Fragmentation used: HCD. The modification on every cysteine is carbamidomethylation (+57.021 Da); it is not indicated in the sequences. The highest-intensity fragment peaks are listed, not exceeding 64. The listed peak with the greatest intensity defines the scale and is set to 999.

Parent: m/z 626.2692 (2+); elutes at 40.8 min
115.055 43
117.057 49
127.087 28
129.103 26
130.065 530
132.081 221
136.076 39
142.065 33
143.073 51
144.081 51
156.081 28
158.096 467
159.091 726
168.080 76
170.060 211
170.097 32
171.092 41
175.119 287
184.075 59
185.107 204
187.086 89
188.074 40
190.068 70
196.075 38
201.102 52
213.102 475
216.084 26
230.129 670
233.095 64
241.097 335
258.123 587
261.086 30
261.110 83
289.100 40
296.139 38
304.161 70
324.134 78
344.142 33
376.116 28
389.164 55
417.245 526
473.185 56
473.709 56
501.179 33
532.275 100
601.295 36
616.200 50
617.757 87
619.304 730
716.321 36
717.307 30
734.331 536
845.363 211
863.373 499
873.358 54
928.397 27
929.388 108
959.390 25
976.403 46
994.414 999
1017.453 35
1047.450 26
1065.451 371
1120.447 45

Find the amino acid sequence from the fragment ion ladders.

Neutral precursor mass: 1250.524 Da, from m/z 626.2692 at charge 2+.

Reading the y ions from the C-terminus, with water plus a proton (19.018) as the start:
y1 175.119: +156.101 = R
y2 304.161: +129.042 = E
y3 417.245: +113.084 = L/I
y4 532.275: +115.030 = D
y5 619.304: +87.029 = S
y6 734.331: +115.027 = D
y7 863.373: +129.042 = E
y8 994.414: +131.041 = M
y9 1065.451: +71.037 = A
Subtract the last y ion from the whole peptide (MH+): 186.08 = W

b ions: N-terminus first, starting mass one proton (1.007):
b2 258.123: +257.116 = a gap that could be A + W, or E + Q
b3 389.164: +131.041 = M

The peptide matched here is WAMEDSDLER; its mass is calculated as 1250.524 Da. Telling L from I takes more than these masses.

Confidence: 0.99
What each peak is: y1 at 175.119 | y2 at 304.161 | y3 at 417.245 | y4 at 532.275 | y5 at 619.304 | y6 at 734.331 | y7 at 863.373 | y8 at 994.414 | y9 at 1065.451 | b2 at 258.123 | b3 at 389.164 | y5-H2O at 601.295 | y6-H2O at 716.321 | y6-NH3 at 717.307 | y7-H2O at 845.363 | y8-H2O at 976.403 | y9-H2O at 1047.450 | a2 at 230.129 | precursor-NH3 2+ at 617.757 | internal MED at 376.116 | Imm-W at 159.091